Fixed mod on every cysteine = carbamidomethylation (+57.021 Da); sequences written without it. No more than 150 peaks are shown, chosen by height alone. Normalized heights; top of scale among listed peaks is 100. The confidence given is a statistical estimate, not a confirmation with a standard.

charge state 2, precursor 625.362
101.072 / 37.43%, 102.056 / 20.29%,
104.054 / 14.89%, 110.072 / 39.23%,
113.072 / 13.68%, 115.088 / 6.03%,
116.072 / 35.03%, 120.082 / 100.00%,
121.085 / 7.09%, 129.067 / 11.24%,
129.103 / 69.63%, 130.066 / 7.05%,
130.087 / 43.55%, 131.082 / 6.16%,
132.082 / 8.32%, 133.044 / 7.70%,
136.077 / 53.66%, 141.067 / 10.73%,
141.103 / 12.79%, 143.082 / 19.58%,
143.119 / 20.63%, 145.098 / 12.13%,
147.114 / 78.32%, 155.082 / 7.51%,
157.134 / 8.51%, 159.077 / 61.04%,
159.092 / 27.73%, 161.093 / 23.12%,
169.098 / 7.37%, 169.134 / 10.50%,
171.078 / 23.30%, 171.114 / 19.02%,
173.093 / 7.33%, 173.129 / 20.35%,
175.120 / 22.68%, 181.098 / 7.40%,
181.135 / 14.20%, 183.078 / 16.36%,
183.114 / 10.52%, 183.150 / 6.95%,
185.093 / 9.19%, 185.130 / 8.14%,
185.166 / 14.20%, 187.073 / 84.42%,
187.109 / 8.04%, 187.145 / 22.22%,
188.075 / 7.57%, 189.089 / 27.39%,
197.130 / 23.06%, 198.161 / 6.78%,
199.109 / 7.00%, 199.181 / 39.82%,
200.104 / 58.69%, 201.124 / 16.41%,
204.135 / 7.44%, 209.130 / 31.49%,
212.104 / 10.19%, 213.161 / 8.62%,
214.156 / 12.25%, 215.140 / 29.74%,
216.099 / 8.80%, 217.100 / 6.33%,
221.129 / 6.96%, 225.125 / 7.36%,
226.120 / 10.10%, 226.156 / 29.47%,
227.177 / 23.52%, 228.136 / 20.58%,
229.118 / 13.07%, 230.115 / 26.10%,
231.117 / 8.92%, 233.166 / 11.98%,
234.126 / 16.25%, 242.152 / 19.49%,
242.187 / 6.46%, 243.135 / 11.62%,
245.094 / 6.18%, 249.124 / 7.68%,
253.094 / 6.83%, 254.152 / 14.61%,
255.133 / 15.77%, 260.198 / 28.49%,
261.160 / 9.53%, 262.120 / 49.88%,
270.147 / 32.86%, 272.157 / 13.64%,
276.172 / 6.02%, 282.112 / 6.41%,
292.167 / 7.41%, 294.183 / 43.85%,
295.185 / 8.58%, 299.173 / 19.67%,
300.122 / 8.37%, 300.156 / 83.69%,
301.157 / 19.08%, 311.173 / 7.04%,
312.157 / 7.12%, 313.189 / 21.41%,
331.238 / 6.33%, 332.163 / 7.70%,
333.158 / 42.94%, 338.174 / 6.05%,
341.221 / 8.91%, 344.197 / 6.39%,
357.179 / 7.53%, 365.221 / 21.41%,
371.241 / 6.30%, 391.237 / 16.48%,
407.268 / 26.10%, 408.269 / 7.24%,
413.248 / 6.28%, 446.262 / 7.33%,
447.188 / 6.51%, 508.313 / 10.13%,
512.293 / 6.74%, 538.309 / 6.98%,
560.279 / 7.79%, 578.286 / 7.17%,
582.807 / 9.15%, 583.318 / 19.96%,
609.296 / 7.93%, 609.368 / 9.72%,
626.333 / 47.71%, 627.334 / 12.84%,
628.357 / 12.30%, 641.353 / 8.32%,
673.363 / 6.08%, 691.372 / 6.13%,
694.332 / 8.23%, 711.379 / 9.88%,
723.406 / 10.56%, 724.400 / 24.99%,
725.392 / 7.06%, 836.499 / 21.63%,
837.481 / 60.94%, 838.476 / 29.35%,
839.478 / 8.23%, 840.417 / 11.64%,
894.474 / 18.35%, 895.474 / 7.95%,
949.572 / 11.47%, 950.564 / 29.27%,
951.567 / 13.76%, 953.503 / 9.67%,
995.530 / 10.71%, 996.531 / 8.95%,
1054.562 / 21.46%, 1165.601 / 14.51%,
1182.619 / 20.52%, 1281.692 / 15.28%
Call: DALILN[Deamidated]TTFLK
Confidence: 95%
Share of listed intensity explained: 29%
Cleavages seen: 9 of 10
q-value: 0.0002
Protein match: Cytochrome b-c1 complex subunit 2, mitochondrial (QCR2, P83782)
Protein's organism: Candida albicans
Measured neutral mass: 1248.709 Da
Ion assignments:
120.08 Imm-F
121.09 Imm-F M+1
129.10 y1-H2O
130.09 y1-NH3
147.11 y1
159.08 a2
187.07 b2
188.08 b2 M+1
242.19 y2-H2O
260.20 y2
272.16 a3
300.16 b3
301.16 b3 M+1
407.27 y3
408.27 y3 M+1
413.25 b4
508.31 y4
609.37 y5
641.35 b6
724.40 y6
837.48 y7
950.56 y8
951.57 y8 M+1

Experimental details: organism=Candida albicans. Sample conditions: material: isolated mitochondria; extract: FASP trypsin digest. The protease here was trypsin. Acquisition: HCD on LTQ Orbitrap Elite.